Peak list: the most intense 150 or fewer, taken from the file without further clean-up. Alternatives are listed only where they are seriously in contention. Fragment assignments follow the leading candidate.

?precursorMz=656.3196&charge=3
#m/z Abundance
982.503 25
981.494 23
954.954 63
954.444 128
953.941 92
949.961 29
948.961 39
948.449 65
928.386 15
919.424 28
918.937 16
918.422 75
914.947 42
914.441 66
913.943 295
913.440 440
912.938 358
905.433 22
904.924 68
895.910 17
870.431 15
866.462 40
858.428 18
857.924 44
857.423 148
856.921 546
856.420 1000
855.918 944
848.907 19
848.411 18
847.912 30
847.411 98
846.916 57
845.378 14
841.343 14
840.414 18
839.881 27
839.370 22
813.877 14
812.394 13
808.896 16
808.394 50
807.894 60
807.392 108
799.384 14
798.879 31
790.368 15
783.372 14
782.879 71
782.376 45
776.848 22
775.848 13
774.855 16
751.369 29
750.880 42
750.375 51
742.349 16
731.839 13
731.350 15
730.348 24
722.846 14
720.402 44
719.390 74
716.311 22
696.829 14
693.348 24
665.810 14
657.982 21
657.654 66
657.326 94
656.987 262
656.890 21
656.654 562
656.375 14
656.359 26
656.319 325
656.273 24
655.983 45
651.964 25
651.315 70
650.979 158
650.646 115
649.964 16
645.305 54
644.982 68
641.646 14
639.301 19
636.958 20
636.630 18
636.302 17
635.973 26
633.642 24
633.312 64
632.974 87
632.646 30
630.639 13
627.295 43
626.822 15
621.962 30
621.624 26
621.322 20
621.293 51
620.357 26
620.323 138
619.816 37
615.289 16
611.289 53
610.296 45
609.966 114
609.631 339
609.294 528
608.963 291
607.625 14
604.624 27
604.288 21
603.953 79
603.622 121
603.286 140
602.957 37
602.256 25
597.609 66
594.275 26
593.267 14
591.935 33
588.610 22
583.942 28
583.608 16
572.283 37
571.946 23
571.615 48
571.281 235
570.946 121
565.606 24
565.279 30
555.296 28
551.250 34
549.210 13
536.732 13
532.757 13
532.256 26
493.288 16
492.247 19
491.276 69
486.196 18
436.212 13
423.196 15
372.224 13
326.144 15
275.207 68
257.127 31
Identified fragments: {"275.207": "y2+", "491.276": "y4+", "620.323": "y5+", "719.390": "y6+", "866.462": "y7+", "981.494": "y8+", "555.296": "y9++", "619.816": "y10++", "693.348": "y11++", "750.375": "y12++", "807.392": "y13++", "855.918": "y14++", "570.946": "y14+++", "912.938": "y15++", "608.963": "y15+++", "948.449": "y16++", "632.646": "y16+++", "257.127": "b3+", "551.250": "b10++", "372.224": "y3-H2O+", "798.879": "y13-NH3++", "846.916": "y14-H2O++", "847.411": "y14-NH3++", "841.343": "b8-NH3+", "665.810": "b12-NH3++", "650.646": "p-NH3+++", "656.319": "p+++", "326.144": "int(NPN)", "602.256": "int(PNNFE)", "730.348": "int(PNNFEK)", "571.281": "y14+++ M+1", "571.615": "y14+++ M+2", "571.946": "y14+++ M+3", "609.294": "y15+++ M+1", "609.631": "y15+++ M+2", "609.966": "y15+++ M+3", "621.322": "y5+ M+1", "650.979": "p-NH3+++ M+1", "651.315": "p-NH3+++ M+2", "656.654": "p+++ M+1", "656.987": "p+++ M+2", "657.326": "p+++ M+3", "731.350": "int(PNNFEK) M+1", "750.880": "y12++ M+1", "799.384": "y13-NH3++ M+1", "807.894": "y13++ M+1", "808.394": "y13++ M+2", "808.896": "y13++ M+3", "847.912": "y14-NH3++ M+1", "848.411": "y14-NH3++ M+2", "848.907": "y14-NH3++ M+3", "856.420": "y14++ M+1", "856.921": "y14++ M+2", "857.423": "y14++ M+3", "913.440": "y15++ M+1", "913.943": "y15++ M+2", "914.441": "y15++ M+3", "982.503": "y8+ M+1"}
Best candidate: AANPNNFEKDFVETDKK, probability 99%
Modifications: none; Error: -3.2 ppm; Order taken from the database: T14-D15

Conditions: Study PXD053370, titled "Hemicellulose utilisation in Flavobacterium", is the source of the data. Material from Flavobacterium sp. F52 was analysed. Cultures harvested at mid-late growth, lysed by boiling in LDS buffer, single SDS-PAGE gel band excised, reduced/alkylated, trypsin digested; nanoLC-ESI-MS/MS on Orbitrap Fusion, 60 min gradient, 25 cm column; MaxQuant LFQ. Digestion enzyme: trypsin. MS/MS acquired on Orbitrap Fusion.